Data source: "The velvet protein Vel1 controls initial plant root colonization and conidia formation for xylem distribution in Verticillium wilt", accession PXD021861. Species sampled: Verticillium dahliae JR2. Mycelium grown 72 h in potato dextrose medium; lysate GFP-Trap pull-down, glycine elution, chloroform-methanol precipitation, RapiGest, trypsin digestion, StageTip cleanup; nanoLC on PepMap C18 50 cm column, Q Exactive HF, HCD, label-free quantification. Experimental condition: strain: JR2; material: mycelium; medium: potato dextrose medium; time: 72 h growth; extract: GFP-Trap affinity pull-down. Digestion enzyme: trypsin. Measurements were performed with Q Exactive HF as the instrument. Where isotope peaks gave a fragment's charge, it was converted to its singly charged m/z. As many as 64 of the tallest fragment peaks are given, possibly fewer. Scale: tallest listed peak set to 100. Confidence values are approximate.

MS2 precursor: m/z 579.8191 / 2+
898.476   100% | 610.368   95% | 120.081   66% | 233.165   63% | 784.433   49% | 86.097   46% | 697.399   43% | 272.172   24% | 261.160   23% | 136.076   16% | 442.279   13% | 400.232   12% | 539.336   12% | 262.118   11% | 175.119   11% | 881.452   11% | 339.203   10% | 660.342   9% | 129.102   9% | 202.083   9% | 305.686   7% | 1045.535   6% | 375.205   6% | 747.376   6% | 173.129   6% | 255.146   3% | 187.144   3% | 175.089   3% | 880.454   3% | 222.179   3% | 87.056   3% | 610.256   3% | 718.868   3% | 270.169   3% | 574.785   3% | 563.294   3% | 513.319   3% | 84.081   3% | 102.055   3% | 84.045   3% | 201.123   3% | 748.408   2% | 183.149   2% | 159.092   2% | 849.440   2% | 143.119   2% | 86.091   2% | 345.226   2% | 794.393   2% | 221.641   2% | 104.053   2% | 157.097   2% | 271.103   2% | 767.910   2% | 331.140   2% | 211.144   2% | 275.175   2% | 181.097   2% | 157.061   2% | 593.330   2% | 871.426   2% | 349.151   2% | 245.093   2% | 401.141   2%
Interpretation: LFNSSPIQPR
Conf.: 99%
Other possibilities: none close
Elemental formula: C52H83N15O15 | Share of listed intensity explained: 81% | Cleavages seen: 9 of 9 | Order not shown by the fragments: none
Fragment ions: 175.119 [y1]; 272.172 [y2]; 400.232 [y3]; 513.319 [y4]; 610.368 [y5]; 305.686 [y5++]; 697.399 [y6]; 784.433 [y7]; 898.476 [y8]; 1045.535 [y9]; 261.160 [b2]; 375.205 [b3]; 255.146 [y2-NH3]; 881.452 [y8-NH3]; 233.165 [a2]; 183.149 [internal PI-CO]; 202.083 [internal NS]; 211.144 [internal PI]; 262.118 [internal FN]; 331.140 [internal FNS-H2O]; 339.203 [internal PIQ]; 349.151 [internal FNS]; 84.045 [immonium Q-NH3]; 86.097 [immonium L/I]; 87.056 [immonium N]; 120.081 [immonium F]